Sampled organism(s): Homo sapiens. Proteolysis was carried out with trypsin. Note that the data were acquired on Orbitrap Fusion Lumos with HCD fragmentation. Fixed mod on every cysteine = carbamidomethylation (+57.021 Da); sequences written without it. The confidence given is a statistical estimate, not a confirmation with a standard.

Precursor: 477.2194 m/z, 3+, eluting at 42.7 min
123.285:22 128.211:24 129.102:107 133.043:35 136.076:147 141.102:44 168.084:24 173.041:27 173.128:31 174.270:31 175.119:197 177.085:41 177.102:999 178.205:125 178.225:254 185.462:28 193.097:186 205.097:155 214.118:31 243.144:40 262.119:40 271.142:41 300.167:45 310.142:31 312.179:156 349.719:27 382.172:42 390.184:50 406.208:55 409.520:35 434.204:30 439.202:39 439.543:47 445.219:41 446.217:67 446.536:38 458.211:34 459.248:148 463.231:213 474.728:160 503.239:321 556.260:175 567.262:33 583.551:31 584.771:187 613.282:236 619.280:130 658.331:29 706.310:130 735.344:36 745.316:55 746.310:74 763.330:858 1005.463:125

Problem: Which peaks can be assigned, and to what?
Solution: y1 (175.119); y2 (312.179); y3 (459.248); y4 (619.280); y4(2+) (310.142); y5 (706.310); y6 (763.330); y6(2+) (382.172); y7 (1005.463); y7(2+) (503.239); y8(2+) (584.771); y8(3+) (390.184); y9(2+) (613.282); y10(3+) (458.211); b2 (205.097); b3 (262.119); y6-H2O (745.316); y6-NH3 (746.310); a2 (177.102); internal K(gg)G (300.167); internal YK(gg) (406.208); internal GYK(gg) (463.231); Imm-C(cam) (133.043); Imm-Y (136.076)

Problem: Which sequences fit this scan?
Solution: {"GFGYK(gg)GSCFHR": "very strong, 99%"}